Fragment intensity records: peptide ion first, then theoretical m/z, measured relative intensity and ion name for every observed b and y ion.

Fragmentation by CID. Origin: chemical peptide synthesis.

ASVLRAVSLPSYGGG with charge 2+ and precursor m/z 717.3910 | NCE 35
258.145 2 b3
349.221 2 b7++
353.146 19 y4
371.229 2 b4
392.737 1 b8++
440.178 6 y5
449.279 1 b9++
497.806 2 b10++
527.330 17 b5
532.280 6 y11++
537.230 924 y6
541.322 2 b11++
598.367 15 b6
622.854 40 b12++
638.356 6 y13++
650.314 85 y7
651.364 53 b13++
679.875 63 b14++
681.872 5 y14++
697.436 178 b7
737.346 92 y8
784.468 96 b8
836.415 10 y9
897.552 999 b9
907.452 13 y10
994.604 7 b10
1063.553 13 y11
1081.636 21 b11
1176.637 1 y12
1244.700 12 b12
1275.706 1 y13
1301.721 1 b13

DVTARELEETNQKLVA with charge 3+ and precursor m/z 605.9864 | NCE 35
189.123 15 y2
215.103 8 b2
272.148 5 b5++
279.684 1 y5++
302.207 3 y3
316.150 4 b3
387.187 4 b4
387.229 4 y7++
393.211 3 b7++
430.302 9 y4
451.751 5 y8++
457.733 5 b8++
516.272 26 y9++
522.254 13 b9++
543.289 246 b5
558.361 17 y5
629.799 12 b11++
637.335 2 y11++
672.331 13 b6
672.404 13 y6
693.828 17 b12++
715.386 5 y12++
750.904 11 y13++
757.876 238 b13++
773.452 88 y7
785.415 11 b7
801.428 38 y14++
814.418 999 b14++
863.952 637 b15++
902.494 5 y8
914.458 10 b8
1031.537 2 y9
1043.500 5 b9
1144.548 4 b10
1144.621 4 y10
1258.591 1 b11
1386.650 1 b12

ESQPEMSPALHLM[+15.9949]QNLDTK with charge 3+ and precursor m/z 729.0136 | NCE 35
238.639 1 y4++
248.160 9 y2
295.661 2 y5++
345.140 29 b3
363.187 3 y3
433.208 3 y7++
442.193 4 b4
476.271 3 y4
489.750 2 y8++
558.279 9 y9++
571.236 9 b5
590.314 2 y5
604.274 4 b11++
614.821 630 y10++
698.866 155 y12++
702.276 35 b6
718.373 50 y6
734.334 2 b13++
742.382 249 y13++
789.308 10 b7
798.363 12 b14++
807.903 143 y14++
855.385 2 b15++
865.408 5 y7
872.424 25 y15++
886.361 5 b8
911.927 19 b16++
920.950 999 y16++
957.398 2 b9
969.440 23 b17++
978.492 7 y8
984.979 8 y17++
1019.964 13 b18++
1028.495 14 y18++
1070.482 1 b10
1115.551 2 y9
1228.635 2 y10
1396.725 1 y12
1595.719 1 b14

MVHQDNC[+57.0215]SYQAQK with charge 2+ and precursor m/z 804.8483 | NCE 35
275.171 7 y2
346.208 32 y3
363.155 26 b6++
368.175 146 b3
442.700 15 y7++
443.171 15 b7++
474.267 62 y4
496.234 107 b4
499.722 39 y8++
568.218 50 b9++
611.261 231 b5
621.264 65 y10++
667.766 52 b11++
689.794 999 y11++
724.362 168 y6
725.304 132 b6
731.796 216 b12++
739.328 184 y12++
884.393 91 y7
885.334 41 b7
972.366 52 b8
998.436 112 y8
1113.463 323 y9
1135.430 12 b9
1241.521 238 y10
1263.488 71 b10
1334.525 107 b11
1378.580 36 y11
1462.584 140 b12

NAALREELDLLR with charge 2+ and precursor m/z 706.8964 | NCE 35
257.124 30 b3
288.203 24 y2
328.180 1 b6++
370.208 11 b4
392.701 1 b7++
401.287 677 y3
444.245 2 y7++
449.243 2 b8++
506.757 12 b9++
516.314 45 y4
522.296 21 y8++
526.310 43 b5
563.299 8 b10++
614.356 36 y10++
619.841 9 b11++
629.398 163 y5
655.352 59 b6
758.441 83 y6
784.395 141 b7
887.483 132 y7
897.479 47 b8
1012.506 999 b9
1043.584 4 y8
1125.590 109 b10
1156.668 3 y9
1227.706 2 y10
1238.674 152 b11

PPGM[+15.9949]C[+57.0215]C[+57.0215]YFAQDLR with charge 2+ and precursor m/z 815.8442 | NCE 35
252.134 6 b3
288.203 823 y2
375.201 1 y6++
399.170 18 b4
403.230 47 y3
531.289 54 y4
536.748 9 y8++
559.200 24 b5
602.326 110 y5
616.763 39 y9++
690.281 19 y10++
718.791 48 y11++
719.231 48 b6
749.394 147 y6
767.318 565 y12++
882.294 36 b7
912.457 114 y7
1029.363 59 b8
1072.488 94 y8
1100.400 47 b9
1228.458 40 b10
1232.519 100 y9
1343.485 999 b11
1379.554 13 y10
1436.576 43 y11
1456.569 35 b12
1533.628 15 y12

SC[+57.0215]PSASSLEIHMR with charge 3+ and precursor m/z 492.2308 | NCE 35
175.119 5 y1
222.113 1 y3++
248.070 91 b2
278.655 1 y4++
306.159 3 y2
343.176 4 y5++
345.123 3 b3
399.718 4 y6++
432.155 4 b4
443.234 17 y7++
486.750 5 y8++
503.192 2 b5
522.269 7 y9++
556.302 6 y4
565.785 10 y10++
590.224 15 b6
614.311 999 y11++
677.256 2 b7
685.345 6 y5
694.326 1 y12++
790.340 1 b8
798.429 4 y6
885.461 3 y7
919.383 1 b9
972.493 1 y8
1032.467 1 b10
1043.530 1 y9
1130.562 1 y10

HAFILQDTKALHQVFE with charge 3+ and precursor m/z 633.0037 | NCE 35
209.103 168 b2
235.132 4 b4++
291.674 55 b5++
295.129 481 y2
330.161 14 y5++
356.172 149 b3
394.197 43 y3
413.216 48 b7++
422.222 13 y7++
463.740 141 b8++
469.256 251 b4
486.269 74 y8++
522.256 121 y4
527.788 42 b9++
536.793 383 y9++
563.306 83 b10++
582.340 269 b5
594.306 66 y10++
619.848 85 b11++
658.336 23 y11++
659.315 273 y5
688.378 455 b12++
710.398 135 b6
714.878 74 y12++
752.407 687 b13++
771.420 237 y13++
772.399 105 y6
801.941 999 b14++
825.425 581 b7
843.436 222 y7
844.954 990 y14++
875.475 679 b15++
880.473 408 y15++
926.473 120 b8
971.531 43 y8
1054.568 21 b9
1072.579 20 y9
1125.605 5 b10
1187.605 27 y10
1238.689 25 b11
1315.664 6 y11
1375.748 3 b12
1428.748 2 y12
1541.832 5 y13

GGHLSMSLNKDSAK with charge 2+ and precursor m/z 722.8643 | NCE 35
218.150 35 y2
252.109 294 b3
305.182 213 y3
365.193 291 b4
388.219 17 y7++
392.195 49 b8++
420.209 81 y4
449.216 19 b9++
452.225 246 b5
497.255 85 y9++
513.263 121 b10++
548.304 178 y5
570.777 67 b11++
583.266 274 b6
597.313 118 y11++
614.293 172 b12++
649.812 264 b13++
662.347 313 y6
665.843 433 y12++
670.298 200 b7
694.354 297 y13++
775.431 128 y7
783.382 215 b8
862.463 519 y8
897.425 101 b9
993.503 362 y9
1025.520 95 b10
1080.535 999 y10
1140.547 315 b11
1193.620 252 y11
1227.579 94 b12
1298.616 319 b13
1330.678 3 y12

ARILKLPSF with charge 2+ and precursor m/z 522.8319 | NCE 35
166.086 32 y1
227.660 3 b4++
228.146 40 b2
253.118 135 y2
291.708 1 b5++
296.179 4 y5++
341.230 18 b3
348.250 18 b6++
350.171 689 y3
396.776 145 b7++
409.263 19 y7++
440.292 286 b8++
454.314 122 b4
463.255 165 y4
487.313 10 y8++
582.409 395 b5
591.350 39 y5
695.493 999 b6
704.434 17 y6
792.545 23 b7
817.518 38 y7
879.577 14 b8

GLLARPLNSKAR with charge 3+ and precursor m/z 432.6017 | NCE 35
171.113 112 b2
175.119 5 y1
187.629 1 y3++
231.145 11 y4++
246.156 16 y2
256.171 5 b5++
284.197 46 b3
288.167 9 y5++
304.698 5 b6++
355.234 9 b4
361.240 11 b7++
374.251 14 y3
393.235 19 y7++
418.261 8 b8++
461.283 34 y4
471.286 117 y8++
506.804 999 y9++
511.335 15 b5
561.343 1 b11++
563.346 9 y10++
575.326 20 y5
608.388 4 b6
619.888 2 y11++
688.410 2 y6
721.472 8 b7
785.463 14 y7
835.515 5 b8
922.547 2 b9
1012.601 1 y9

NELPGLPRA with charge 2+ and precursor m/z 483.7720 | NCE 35
244.093 245 b2
246.156 2 y2
257.161 1 y5++
305.687 44 y6++
343.209 69 y3
357.177 634 b3
362.229 76 y7++
426.751 6 y8++
439.248 45 b8++
454.230 24 b4
456.293 22 y4
511.251 4 b5
513.314 20 y5
610.367 999 y6
624.335 39 b6
721.388 2 b7
723.451 136 y7
852.494 1 y8
877.489 3 b8